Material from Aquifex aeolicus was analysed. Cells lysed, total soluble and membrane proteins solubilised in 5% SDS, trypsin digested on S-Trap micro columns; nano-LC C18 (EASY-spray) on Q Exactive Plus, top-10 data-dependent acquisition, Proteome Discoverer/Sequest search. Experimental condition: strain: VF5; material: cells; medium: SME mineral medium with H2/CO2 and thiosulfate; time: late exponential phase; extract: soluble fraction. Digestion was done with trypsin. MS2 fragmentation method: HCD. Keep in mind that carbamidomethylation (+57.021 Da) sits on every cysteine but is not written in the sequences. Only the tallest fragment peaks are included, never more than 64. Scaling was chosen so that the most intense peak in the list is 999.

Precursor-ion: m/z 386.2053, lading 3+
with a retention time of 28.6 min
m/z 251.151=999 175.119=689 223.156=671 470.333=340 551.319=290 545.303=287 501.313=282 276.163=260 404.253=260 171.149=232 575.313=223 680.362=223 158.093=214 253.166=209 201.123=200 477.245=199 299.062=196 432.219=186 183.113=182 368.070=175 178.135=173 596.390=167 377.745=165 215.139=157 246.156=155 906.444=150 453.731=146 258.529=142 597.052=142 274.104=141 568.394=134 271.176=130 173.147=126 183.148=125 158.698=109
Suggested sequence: HLPEEFKEK, probability 98%
Molecular formula: C53H81N13O16
Precursor error: +1.4 ppm
Protein: Alcohol dehydrogenase (adh2, O67285)
Residues: 33-41
Taxon: Aquifex aeolicus
Order not fixed by the main ion series: H1-L2, P3-E4, K7-K9
Fragment ions:
- 404.253: y3
- 551.319: y4
- 276.163: y4++
- 680.362: y5
- 453.731: y7++
- 251.151: b2
- 477.245: b4
- 432.219: b7-H2O++
- 223.156: a2